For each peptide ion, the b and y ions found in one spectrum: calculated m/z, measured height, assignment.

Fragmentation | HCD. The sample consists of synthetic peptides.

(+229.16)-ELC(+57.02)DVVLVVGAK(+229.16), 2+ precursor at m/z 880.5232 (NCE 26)
359.213 370 b1
376.276 360 y1
447.313 190 y2
472.297 260 b2
504.334 999 y3
603.403 769 y4
632.328 140 b3
702.471 490 y5
747.354 999 b4
815.555 679 y6
846.423 529 b5
914.624 509 y7
945.491 629 b6
1013.692 619 y8
1058.575 470 b7
1128.719 160 y9
1157.644 839 b8
1256.712 699 b9
1288.750 320 y10
1313.734 190 b10
1384.771 190 b11
1401.834 160 y11

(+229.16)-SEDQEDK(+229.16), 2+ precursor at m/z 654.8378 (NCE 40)
317.202 230 b1
376.276 999 y1
446.245 280 b2
491.303 280 y2
561.272 869 b3
620.345 130 y3
689.330 240 b4
748.404 420 y4
818.373 160 b5
863.431 170 y5
933.400 609 b6

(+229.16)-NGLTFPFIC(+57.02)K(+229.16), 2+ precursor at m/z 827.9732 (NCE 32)
344.213 200 b1
376.276 649 y1
401.235 230 b2
447.259 30 y5++
514.319 340 b3
536.306 360 y2
615.366 500 b4
649.390 140 y3
762.435 509 b5
796.459 200 y4
893.512 999 y5
1006.556 150 b7
1040.580 280 y6
1119.640 150 b8
1141.628 280 y7
1254.712 70 y8
1311.733 300 y9

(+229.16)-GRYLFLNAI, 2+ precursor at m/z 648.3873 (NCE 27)
132.102 30 y1
203.139 80 y2
317.182 60 y3
360.224 30 b4++
433.758 70 b5++
490.300 130 b6++
547.321 589 b7++
577.334 30 y5
582.840 999 b8++
719.440 40 b4
866.509 40 b5
979.593 70 b6
1093.636 70 b7